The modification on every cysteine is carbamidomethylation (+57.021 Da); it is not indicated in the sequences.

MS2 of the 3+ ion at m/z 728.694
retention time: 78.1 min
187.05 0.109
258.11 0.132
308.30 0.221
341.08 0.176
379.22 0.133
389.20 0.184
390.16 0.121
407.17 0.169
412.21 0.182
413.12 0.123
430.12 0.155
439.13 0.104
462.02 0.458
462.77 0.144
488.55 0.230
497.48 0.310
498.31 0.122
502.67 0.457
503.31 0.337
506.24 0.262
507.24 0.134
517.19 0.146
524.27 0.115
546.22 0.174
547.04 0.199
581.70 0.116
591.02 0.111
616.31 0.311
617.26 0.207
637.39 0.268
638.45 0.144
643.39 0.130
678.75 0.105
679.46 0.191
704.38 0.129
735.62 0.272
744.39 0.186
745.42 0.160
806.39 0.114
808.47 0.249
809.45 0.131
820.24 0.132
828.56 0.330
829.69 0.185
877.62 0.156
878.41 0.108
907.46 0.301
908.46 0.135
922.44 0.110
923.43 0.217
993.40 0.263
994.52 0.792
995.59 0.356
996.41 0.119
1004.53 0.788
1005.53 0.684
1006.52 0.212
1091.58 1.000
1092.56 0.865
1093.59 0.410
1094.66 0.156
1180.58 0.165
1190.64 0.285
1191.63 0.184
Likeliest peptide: NRALIQYFSPYVSADM(+15.99)HR
Probability correct: 95%
Could also be: nothing close
Backbone bonds with an ion: 4 of 17; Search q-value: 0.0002
Peak assignments: y9^2 (546.22); b14^2 (806.39); y15^2 (922.44); y8 (994.52); y8 M+1 (995.59); y9 (1091.58); y9 M+1 (1092.56); b10 (1190.64); b10 M+1 (1191.63)

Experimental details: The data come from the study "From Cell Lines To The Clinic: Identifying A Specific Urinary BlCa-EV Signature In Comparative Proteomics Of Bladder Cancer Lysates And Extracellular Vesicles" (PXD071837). The sample derives from Homo sapiens. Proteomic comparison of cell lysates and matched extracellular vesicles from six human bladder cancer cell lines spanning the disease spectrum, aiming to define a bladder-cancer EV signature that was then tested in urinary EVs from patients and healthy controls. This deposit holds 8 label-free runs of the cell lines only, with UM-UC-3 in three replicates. The sample was digested using trypsin. Spectra from Orbitrap Eclipse, fragmentation method HCD. Fragment tolerance: 0.5 m/z.